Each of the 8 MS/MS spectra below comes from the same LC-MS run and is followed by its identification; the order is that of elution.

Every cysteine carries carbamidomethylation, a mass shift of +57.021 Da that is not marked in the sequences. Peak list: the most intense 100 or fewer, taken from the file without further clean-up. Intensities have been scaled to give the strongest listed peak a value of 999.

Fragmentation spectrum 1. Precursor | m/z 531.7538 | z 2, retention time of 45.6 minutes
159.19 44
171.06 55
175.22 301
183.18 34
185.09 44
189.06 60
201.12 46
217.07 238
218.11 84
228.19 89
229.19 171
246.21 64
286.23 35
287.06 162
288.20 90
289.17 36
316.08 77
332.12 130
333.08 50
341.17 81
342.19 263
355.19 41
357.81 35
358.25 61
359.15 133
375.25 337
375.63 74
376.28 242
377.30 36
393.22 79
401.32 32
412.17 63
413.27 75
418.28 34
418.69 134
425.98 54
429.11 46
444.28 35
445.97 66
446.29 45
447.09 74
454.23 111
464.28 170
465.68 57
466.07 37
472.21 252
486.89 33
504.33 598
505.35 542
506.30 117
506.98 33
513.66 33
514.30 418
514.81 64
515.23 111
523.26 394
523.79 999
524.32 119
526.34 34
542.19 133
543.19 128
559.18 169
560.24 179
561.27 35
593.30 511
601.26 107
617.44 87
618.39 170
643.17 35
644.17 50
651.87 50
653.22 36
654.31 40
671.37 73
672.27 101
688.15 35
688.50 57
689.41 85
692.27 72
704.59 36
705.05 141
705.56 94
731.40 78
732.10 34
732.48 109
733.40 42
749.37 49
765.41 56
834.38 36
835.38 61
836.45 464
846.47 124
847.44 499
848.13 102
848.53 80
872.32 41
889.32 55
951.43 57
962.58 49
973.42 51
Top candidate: TDDNLESIR (prob. 0.99)
Mods: none; Formula: C42H71N13O19; Mass error: -5.5 ppm; Bonds covered: 7 of 8; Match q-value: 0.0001
Assigned peaks: 175.22 [y1], 189.06 [a2], 217.07 [b2], 288.20 [y2], 332.12 [b3], 358.25 [y3-NH3], 375.25 [y3], 429.11 [b4-NH3], 446.29 [b4], 504.33 [y4], 542.19 [b5-NH3], 559.18 [b5], 617.44 [y5], 731.40 [y6], 846.47 [y7]

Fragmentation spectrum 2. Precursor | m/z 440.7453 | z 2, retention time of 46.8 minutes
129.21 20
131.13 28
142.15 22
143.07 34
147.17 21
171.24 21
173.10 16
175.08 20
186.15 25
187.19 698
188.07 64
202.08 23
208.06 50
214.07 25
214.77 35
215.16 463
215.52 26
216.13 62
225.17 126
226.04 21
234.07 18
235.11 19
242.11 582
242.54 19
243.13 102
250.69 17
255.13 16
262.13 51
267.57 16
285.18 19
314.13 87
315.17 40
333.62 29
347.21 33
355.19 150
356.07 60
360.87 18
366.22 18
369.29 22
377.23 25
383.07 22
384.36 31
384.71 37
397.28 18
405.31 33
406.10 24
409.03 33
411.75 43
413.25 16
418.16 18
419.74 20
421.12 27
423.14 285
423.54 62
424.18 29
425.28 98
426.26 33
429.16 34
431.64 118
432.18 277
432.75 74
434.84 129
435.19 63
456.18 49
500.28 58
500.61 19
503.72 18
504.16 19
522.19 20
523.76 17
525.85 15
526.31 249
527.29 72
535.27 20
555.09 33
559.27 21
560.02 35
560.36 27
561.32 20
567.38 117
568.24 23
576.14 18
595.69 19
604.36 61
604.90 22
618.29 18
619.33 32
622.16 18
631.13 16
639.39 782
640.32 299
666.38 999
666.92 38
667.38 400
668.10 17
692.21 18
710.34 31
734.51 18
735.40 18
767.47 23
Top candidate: LQITYSR (prob. 0.99)
Mods: none; Formula: C39H65N11O12; Mass error: -6.1 ppm; Bonds covered: 6 of 6; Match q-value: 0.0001
Assigned peaks: 175.08 [y1], 225.17 [b2-NH3], 242.11 [b2], 262.13 [y2], 355.19 [b3], 425.28 [y3], 426.26 [y3 M+1], 431.64 [p-H2O²⁺], 526.31 [y4], 527.29 [y4 M+1], 619.33 [b5], 639.39 [y5], 640.32 [y5 M+1], 767.47 [y6]

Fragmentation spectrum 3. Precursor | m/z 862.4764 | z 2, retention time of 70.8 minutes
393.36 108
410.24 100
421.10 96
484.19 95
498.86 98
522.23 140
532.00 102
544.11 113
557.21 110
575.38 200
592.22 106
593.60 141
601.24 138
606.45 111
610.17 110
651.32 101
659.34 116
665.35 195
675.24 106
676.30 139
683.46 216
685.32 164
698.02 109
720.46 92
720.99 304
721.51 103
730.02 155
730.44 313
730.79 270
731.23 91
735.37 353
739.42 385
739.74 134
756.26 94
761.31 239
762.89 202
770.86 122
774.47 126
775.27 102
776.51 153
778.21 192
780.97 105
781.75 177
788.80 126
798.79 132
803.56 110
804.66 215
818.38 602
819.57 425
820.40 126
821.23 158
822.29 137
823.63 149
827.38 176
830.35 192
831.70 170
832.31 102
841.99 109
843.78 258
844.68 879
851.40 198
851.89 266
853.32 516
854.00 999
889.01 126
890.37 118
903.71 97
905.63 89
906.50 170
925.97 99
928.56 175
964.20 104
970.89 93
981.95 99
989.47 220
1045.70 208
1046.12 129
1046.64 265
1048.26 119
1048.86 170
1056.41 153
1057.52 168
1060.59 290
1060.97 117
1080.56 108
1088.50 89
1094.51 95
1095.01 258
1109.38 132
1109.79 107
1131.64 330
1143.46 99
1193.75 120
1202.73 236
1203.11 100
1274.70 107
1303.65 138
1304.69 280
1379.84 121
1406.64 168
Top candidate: AIVHTAAASQVGQMLVK (prob. 0.99)
Mods: none; Formula: C75H130N22O22S; Mass error: -4.0 ppm; Bonds covered: 8 of 16; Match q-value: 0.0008
Assigned peaks: 393.36 [a4], 421.10 [b4], 522.23 [b5], 575.38 [b6-H2O], 675.24 [y6], 720.99 [y14²⁺], 735.37 [b8], 774.47 [y7], 853.32 [p-H2O²⁺], 989.47 [y9], 1060.59 [y10], 1088.50 [b12-H2O], 1131.64 [y11], 1202.73 [y12], 1303.65 [y13]

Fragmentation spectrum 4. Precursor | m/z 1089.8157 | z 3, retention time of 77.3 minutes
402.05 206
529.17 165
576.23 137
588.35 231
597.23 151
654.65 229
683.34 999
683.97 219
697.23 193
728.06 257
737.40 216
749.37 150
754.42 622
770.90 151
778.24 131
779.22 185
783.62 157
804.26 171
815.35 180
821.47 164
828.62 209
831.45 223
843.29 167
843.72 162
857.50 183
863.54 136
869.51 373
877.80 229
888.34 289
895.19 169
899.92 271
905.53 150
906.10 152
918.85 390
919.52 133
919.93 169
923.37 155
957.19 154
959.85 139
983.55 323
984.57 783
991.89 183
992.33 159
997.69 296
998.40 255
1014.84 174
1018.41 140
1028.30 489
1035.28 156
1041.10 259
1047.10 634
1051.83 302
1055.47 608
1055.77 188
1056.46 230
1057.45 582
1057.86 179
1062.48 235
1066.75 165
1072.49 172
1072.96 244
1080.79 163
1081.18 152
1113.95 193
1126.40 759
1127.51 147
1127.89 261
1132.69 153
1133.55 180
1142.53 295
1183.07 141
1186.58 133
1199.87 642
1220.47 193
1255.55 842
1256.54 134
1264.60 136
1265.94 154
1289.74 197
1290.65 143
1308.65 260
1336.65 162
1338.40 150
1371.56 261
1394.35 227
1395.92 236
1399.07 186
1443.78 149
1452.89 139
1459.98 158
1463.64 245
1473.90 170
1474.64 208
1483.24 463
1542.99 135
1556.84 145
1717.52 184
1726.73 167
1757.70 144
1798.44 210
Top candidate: GAPEEEHSLTAADDSSSNDVEAADDAPLAVGAR (prob. 0.99)
Mods: none; Formula: C132H207N39O58; Mass error: -5.9 ppm; Bonds covered: 14 of 32; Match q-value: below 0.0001
Assigned peaks: 402.05 [y4], 597.23 [b12²⁺], 683.34 [y7], 737.40 [y8-NH3], 754.42 [y8], 869.51 [y9], 899.92 [b18²⁺], 984.57 [y10], 1047.10 [y31³⁺], 1055.47 [y11], 1126.40 [y12], 1127.51 [y12 M+1], 1133.55 [b23-H2O²⁺], 1142.53 [b23²⁺], 1199.87 [b24²⁺], 1255.55 [y13], 1256.54 [y13 M+1], 1308.65 [b13], 1336.65 [y14-H2O], 1483.24 [b30²⁺], 1757.70 [y18]

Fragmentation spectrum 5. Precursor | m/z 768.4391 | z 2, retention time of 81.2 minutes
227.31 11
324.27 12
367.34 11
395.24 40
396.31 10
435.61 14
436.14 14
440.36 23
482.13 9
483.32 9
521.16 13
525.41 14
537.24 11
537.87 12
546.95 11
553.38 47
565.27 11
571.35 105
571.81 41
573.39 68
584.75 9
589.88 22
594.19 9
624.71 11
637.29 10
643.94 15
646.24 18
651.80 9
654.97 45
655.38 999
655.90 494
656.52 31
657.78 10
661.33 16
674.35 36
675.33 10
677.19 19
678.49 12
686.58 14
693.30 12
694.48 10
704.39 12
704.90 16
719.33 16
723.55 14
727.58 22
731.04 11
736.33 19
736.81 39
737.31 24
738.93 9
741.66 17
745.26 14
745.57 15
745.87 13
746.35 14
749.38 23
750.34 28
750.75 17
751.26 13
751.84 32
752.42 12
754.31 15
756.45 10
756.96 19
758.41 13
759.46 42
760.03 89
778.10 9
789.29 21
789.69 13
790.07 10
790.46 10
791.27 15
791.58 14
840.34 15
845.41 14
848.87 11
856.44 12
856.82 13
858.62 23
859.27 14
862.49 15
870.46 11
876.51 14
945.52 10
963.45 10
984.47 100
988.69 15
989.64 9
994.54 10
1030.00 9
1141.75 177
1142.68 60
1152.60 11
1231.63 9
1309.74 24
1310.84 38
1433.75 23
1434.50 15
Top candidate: LIPAPGELATPVTTR (prob. 0.99)
Mods: none; Formula: C69H118N18O21; Mass error: -5.4 ppm; Bonds covered: 5 of 14; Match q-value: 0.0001
Assigned peaks: 395.24 [b4], 396.31 [b4 M+1], 571.35 [y11²⁺], 573.39 [y5], 655.38 [y13²⁺], 674.35 [y6], 675.33 [y6 M+1], 727.58 [y7-H2O], 759.46 [p-H2O²⁺], 858.62 [y8], 1141.75 [y11 or b12-H2O], 1309.74 [y13]

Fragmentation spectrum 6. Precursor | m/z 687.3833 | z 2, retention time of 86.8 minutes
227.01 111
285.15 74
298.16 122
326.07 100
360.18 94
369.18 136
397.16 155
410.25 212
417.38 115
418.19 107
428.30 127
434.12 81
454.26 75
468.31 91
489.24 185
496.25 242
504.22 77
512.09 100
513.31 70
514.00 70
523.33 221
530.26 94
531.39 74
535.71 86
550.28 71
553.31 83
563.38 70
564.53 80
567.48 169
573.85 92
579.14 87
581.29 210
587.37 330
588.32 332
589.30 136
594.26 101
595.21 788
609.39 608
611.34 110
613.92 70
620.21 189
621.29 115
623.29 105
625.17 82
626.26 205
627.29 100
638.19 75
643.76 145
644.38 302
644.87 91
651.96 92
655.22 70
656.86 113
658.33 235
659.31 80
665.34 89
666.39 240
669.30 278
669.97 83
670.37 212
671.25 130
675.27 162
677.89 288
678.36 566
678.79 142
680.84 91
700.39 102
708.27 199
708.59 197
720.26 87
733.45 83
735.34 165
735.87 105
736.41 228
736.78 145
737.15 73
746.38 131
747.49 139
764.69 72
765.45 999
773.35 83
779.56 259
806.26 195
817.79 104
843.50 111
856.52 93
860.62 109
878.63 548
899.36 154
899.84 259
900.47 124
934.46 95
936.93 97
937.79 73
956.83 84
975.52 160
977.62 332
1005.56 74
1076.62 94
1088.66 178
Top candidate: APEVVLGLPYSTK (prob. 0.99)
Mods: none; Formula: C64H104N14O19; Mass error: -5.9 ppm; Bonds covered: 6 of 12; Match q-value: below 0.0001
Assigned peaks: 298.16 [b3], 369.18 [a4], 397.16 [b4], 468.31 [a5], 496.25 [b5], 595.21 [y5], 609.39 [b6], 666.39 [b7], 678.36 [p-H2O²⁺], 708.27 [y6], 765.45 [y7], 779.56 [b8], 878.63 [y8], 977.62 [y9], 1076.62 [y10]

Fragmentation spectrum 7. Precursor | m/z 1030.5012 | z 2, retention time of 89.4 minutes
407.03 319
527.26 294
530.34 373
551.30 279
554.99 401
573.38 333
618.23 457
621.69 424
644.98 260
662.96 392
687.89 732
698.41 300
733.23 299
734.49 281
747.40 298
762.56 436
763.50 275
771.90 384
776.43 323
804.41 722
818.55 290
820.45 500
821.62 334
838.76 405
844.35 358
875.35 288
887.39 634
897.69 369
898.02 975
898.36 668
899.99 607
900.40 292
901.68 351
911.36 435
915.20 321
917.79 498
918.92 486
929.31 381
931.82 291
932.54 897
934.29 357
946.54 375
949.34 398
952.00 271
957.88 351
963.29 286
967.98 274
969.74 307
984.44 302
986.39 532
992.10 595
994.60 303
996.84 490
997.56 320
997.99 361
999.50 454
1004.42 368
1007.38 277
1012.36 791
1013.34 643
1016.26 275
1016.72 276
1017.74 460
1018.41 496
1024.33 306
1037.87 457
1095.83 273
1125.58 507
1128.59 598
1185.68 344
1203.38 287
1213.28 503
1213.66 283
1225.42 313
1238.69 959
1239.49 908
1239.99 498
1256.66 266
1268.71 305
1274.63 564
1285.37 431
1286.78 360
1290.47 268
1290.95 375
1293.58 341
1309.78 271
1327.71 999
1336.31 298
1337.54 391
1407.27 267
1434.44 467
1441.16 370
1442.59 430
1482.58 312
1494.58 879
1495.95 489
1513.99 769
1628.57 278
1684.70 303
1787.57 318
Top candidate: LNAMEVQQLTGAASVDDAAR (prob. 0.90)
Mods: none; Formula: C84H142N26O32S; Mass error: -6.1 ppm; Bonds covered: 5 of 19; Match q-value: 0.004
Assigned peaks: 733.23 [y7], 804.41 [y8], 875.35 [y9], 932.54 [y10], 1128.59 [b10], 1185.68 [b11], 1238.69 [b12-H2O], 1239.49 [b12-H2O M+1], 1256.66 [b12], 1274.63 [y13], 1309.78 [b13-H2O], 1327.71 [b13]

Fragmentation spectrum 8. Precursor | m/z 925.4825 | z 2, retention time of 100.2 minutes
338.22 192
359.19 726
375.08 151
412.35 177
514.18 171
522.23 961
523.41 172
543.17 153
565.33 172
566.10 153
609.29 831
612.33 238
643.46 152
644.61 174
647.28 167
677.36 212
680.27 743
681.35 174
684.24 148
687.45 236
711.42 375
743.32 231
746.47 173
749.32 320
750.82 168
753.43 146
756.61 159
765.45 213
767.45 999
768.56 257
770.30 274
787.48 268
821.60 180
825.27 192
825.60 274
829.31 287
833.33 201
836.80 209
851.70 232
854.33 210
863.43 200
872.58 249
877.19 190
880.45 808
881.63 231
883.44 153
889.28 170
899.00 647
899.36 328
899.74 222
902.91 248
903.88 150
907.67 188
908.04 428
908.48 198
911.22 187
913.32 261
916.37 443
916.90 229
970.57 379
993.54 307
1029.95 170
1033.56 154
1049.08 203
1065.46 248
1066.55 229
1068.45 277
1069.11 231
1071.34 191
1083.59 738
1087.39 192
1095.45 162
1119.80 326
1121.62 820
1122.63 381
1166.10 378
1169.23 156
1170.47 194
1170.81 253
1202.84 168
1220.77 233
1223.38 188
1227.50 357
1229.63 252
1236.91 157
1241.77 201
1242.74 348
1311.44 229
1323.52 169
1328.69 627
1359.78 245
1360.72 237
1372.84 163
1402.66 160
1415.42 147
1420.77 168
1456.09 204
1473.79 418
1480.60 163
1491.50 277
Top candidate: ASGTLEAVQLISASYPSR (prob. 0.99)
Mods: none; Formula: C80H132N22O28; Mass error: -4.2 ppm; Bonds covered: 10 of 17; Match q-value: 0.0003
Assigned peaks: 359.19 [y3], 522.23 [y4], 523.41 [y4 M+1], 609.29 [y5], 612.33 [b7-H2O], 680.27 [y6], 681.35 [y6 M+1], 749.32 [y7-H2O], 767.45 [y7 or y14²⁺], 863.43 [y8-NH3], 880.45 [y8], 881.63 [y8 M+1], 916.37 [p-H2O²⁺], 970.57 [b10], 993.54 [y9], 1083.59 [b11], 1121.62 [y10], 1122.63 [y10 M+1], 1220.77 [y11], 1241.77 [b13], 1328.69 [b14], 1420.77 [y13], 1473.79 [b15-H2O]

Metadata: Organism: Prymnesium parvum. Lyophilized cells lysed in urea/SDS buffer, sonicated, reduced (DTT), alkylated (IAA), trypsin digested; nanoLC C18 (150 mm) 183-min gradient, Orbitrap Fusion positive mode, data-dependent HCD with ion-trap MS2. Sample details: strain: 12B1; material: lyophilized cell pellet; extract: tryptic peptides (urea/SDS lysate). Digestion was done with trypsin. Note that the data were acquired on Orbitrap Fusion with CID fragmentation. Fragment masses are of low resolution, good to about 0.5 m/z.